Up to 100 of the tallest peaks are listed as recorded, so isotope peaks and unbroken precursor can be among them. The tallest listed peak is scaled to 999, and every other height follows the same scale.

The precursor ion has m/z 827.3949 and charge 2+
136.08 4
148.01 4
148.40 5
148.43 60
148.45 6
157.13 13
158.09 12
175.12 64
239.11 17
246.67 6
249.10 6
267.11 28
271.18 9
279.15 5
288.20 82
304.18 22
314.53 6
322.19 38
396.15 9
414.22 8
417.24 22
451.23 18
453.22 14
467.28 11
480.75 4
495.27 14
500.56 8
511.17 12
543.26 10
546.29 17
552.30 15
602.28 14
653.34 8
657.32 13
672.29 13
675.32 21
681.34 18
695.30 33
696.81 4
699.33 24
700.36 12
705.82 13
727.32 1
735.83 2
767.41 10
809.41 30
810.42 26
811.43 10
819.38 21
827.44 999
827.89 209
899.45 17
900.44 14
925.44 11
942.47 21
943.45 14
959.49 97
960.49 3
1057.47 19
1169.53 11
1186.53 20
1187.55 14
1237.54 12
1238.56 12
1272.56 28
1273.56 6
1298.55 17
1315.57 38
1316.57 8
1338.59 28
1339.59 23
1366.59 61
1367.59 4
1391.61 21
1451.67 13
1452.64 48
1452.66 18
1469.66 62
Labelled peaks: 157.13 a2, 158.09 y1-17, 175.12 y1, 239.11 int(HE-28), 249.10 int(HE-18), 267.11 int(HE), 271.18 y2-17, 288.20 y2, 304.18 b3-18, 322.19 b3, 396.15 int(HEE), 417.24 y3, 451.23 b4, 511.17 int(HEED), 546.29 y4, 602.28 y9^2, 657.32 y5-18, 675.32 y5, 695.30 b6, 942.47 y7-17, 959.49 y7, 960.49 y7 iso1, 1186.53 y9-17, 1237.54 b10, 1315.57 y10-17, 1316.57 y10-17 iso1, 1338.59 a11, 1339.59 a11 iso1, 1366.59 b11, 1367.59 b11 iso1, 1452.64 y11-17, 1469.66 y11
Peptide call: AIHEEDQREEEIR
Confidence: 99%
Chemical formula: C67H108N22O27 | Calculated monoisotopic mass: 1652.7754 Da | Precursor error: -0.1 ppm | Share of listed intensity explained: 33% | Bonds covered: 9 of 12 | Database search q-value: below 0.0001 | From protein: Meiosis-specific nuclear structural protein 1 (g.12365, A0A1B6FJ99) | Protein positions: 52-64 | Measured neutral mass: 1652.775 Da | Stretches of unproven order: A1-I2, E5-D6, Q7-R8

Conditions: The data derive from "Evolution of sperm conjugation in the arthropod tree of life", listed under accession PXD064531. Sample details: organism: Cuerna striata; material: spermatostyles (pooled from several males); extract: SDS-PAGE gel slice, in-gel tryptic digest; fraction: gel slice 3. Proteins were subjected to digestion with trypsin. The mass spectrometer was Orbitrap Fusion Lumos.